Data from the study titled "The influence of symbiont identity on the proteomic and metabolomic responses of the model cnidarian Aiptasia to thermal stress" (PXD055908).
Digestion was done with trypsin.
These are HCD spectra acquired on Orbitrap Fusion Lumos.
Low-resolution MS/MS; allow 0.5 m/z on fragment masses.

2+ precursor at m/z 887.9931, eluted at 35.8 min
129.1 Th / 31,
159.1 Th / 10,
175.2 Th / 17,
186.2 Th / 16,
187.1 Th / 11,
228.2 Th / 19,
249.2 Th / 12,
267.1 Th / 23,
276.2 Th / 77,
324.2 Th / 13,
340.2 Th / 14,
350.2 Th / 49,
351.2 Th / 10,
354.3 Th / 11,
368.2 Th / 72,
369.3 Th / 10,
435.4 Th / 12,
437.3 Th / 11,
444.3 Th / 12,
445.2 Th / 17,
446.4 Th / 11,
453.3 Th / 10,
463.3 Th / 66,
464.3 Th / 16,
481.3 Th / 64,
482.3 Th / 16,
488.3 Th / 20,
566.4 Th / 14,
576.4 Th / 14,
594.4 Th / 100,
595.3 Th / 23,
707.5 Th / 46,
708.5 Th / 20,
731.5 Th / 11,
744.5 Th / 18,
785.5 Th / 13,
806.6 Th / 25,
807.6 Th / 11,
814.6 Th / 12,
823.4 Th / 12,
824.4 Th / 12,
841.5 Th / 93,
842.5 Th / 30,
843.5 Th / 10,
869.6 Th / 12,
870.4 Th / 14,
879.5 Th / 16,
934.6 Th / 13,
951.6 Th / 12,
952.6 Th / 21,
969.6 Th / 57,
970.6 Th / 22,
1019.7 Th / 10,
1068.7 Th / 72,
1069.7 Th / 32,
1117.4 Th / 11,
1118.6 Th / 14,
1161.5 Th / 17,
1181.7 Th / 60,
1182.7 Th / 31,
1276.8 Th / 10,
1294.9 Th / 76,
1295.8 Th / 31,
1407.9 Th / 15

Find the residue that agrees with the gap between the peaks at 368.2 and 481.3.
The spacing comes out at 113.1. That corresponds to leucine or isoleucine (L/I), residue mass 113.1.

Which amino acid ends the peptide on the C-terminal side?
The residue is arginine (R).

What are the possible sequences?
(+42.01)-SHTILLVQPGAKPDTR
Match confidence: 99%

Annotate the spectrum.
175.2 [y1 +R], 276.2 [y2 +T], 488.3 [y4 +PD], 744.5 [y7 +GAK], 841.5 [y8 +P], 969.6 [y9 +Q], 1068.7 [y10 +V], 1181.7 [y11 +L], 1294.9 [y12 +L], 1407.9 [y13 +I], 267.1 [b2 +(+42.01)-SH], 368.2 [b3 +T], 481.3 [b4 +I], 594.4 [b5 +L], 707.5 [b6 +L], 806.6 [b7 +V], 934.6 [b8 +Q], 951.6 [y9-H2O], 952.6 [y9-NH3], 1276.8 [y12-H2O], 249.2 [b2-H2O], 350.2 [b3-H2O], 463.3 [b4-H2O], 576.4 [b5-H2O], 340.2 [a3], 453.3 [a4], 566.4 [a5], 351.2 [b3-H2O M+1], 369.3 [b3 M+1], 464.3 [b4-H2O M+1], 482.3 [b4 M+1], 595.3 [b5 M+1], 708.5 [b6 M+1], 807.6 [b7 M+1], 842.5 [y8 M+1], 970.6 [y9 M+1], 1069.7 [y10 M+1], 1182.7 [y11 M+1], 1295.8 [y12 M+1]

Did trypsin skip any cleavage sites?
Zero missed sites.

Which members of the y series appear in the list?
y1, y2, y4, y7, y8, y9, y10, y11, y12 and y13.